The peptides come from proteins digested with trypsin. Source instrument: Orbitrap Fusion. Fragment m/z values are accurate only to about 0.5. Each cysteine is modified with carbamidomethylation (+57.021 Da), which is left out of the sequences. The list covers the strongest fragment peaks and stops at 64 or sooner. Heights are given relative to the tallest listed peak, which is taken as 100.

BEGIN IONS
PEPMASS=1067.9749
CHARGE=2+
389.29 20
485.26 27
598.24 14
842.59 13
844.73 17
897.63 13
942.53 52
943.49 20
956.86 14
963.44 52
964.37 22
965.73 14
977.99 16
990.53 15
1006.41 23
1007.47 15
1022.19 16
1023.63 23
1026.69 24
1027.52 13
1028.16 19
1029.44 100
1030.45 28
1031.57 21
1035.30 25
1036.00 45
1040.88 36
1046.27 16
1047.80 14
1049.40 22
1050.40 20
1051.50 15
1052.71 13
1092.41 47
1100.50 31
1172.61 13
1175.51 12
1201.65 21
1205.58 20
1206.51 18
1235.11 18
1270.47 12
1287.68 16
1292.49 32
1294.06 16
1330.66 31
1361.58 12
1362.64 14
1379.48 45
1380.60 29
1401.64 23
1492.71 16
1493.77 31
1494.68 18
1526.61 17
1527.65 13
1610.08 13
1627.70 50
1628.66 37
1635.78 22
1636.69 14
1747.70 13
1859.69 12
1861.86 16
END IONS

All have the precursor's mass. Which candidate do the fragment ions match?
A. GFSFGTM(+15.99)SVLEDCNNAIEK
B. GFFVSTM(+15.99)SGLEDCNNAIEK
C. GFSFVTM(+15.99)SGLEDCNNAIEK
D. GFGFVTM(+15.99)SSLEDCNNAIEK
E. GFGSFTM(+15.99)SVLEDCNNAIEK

D
Matched b and y ions stand at 8 for A, 9 for B, 8 for C, 12 for D and 8 for E.

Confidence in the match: secure
Peak labels: 963.44: y8, 1627.70: y14, 1092.41: y9, 1379.48: y12, 1628.66: y14 isotope, 1292.49: y11, 1380.60: y12 isotope, 964.37: y8 isotope, 1205.58: y10, 389.29: y3, 1206.51: y10 isotope, 1526.61: y13, 1362.64: y12-NH3, 1172.61: b11, 1527.65: y13 isotope, 1859.69: b17, 1361.58: y12-H2O